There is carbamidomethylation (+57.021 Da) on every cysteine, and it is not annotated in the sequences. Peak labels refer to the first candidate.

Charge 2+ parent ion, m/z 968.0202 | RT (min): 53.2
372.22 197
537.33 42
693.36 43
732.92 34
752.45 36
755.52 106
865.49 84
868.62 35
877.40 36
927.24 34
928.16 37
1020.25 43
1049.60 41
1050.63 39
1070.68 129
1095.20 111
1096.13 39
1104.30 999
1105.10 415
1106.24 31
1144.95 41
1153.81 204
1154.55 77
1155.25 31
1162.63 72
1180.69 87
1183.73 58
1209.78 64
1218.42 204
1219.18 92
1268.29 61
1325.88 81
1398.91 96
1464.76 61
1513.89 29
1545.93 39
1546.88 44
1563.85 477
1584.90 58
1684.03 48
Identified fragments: y3 = 372.22; y7 = 755.52; y8 = 868.62; y10 = 1070.68; y11 = 1183.73; y13 = 1398.91; y14 = 1513.89; y15 = 1584.90; y16 = 1684.03; b5 = 537.33; b7 = 752.45; b8 = 865.49; b11 = 1180.69; b14 = 1464.76; b14^2+ = 732.92; b15 = 1563.85; b10-H2O = 1049.60; b11-H2O = 1162.63; b15-H2O = 1545.93; b15-NH3 = 1546.88
Plausible peptides: {"HNVADSQITTIGNLVPQK": "99%"}
PTMs: none
Formula: C83H139N25O28
Monoisotopic mass: 1934.0221 Da
Intensity explained: 40%
Bonds covered: 10 of 17
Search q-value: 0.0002
Precursor neutral mass: 1934.026 Da

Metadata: The study covers Mus musculus and Rattus norvegicus. Sample conditions: material: brain membrane fraction; treatment: affinity purification with anti-NRX1-3; method: Orbitrap Elite, CID top10. The digesting enzyme was trypsin. Fragment ions were generated by CID. Fragment masses are of low resolution, good to about 0.5 m/z.